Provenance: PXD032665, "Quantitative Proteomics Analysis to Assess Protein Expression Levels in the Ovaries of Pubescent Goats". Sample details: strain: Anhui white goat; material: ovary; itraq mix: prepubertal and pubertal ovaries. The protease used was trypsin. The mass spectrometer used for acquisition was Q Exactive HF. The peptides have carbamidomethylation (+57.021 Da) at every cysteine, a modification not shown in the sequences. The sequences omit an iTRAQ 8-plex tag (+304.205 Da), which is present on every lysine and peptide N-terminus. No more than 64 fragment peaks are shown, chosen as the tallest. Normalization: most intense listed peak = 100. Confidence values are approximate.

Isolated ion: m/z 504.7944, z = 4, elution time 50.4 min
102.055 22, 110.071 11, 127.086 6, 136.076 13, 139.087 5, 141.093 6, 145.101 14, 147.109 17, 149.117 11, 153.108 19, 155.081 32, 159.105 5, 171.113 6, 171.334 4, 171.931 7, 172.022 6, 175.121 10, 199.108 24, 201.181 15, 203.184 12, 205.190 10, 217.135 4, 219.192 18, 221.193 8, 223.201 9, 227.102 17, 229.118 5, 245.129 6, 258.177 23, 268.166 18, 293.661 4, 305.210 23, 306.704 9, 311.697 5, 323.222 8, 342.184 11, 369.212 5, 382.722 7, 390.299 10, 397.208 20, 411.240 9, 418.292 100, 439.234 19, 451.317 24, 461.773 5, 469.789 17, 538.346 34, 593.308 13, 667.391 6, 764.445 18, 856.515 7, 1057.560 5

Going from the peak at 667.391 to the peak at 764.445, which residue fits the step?
For a gap of 97.054, the match is proline (P), with residue mass 97.053.

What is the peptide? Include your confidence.
LPPPFPGLEPESK
Assignment confidence: very high, 99%
Other contenders: none

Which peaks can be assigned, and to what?
102.055 (imm(E)) | 268.166 (int PGL) | 305.210 (cleaved tag) | 382.722 (y4++) | 390.299 (a1) | 397.208 (int PGLE) | 418.292 (b1) | 439.234 (int PPPF) | 451.317 (y1) | 538.346 (y2) | 593.308 (int PPPFPG) | 667.391 (y3) | 764.445 (y4) | 856.515 (b5)

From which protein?
Sorting nexin-1 (SNX1, A0A452FL08), residues 14 to 26; the same sequence is also encoded elsewhere (other genes: 2).